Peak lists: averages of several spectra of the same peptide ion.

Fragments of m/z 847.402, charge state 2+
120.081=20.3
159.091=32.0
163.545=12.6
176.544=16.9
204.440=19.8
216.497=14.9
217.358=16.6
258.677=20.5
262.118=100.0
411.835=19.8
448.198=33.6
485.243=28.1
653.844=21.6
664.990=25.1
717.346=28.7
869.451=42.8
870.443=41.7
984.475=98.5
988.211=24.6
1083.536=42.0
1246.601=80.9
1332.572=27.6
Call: FNWYVDGVEVHNAK(+15.99)
Posterior probability: 90%
Modified residues: oxidation on K14 | Formula: C78H108N20O23 | Theoretical neutral mass: 1692.7896 Da | Explained intensity: 68% | Cleavages seen: 6 of 13 | Stretches of unproven order: F1-N2, G7-V10, H11-K14
Marked peaks: immonium F 120.081, immonium W 159.091, b2+ 262.118, b3+ 448.198, y4+ 485.243, y8+ 869.451, y8+ isotope 870.443, y9+ 984.475, y10+ 1083.536, y11+ 1246.601

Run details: The fragments were produced by HCD.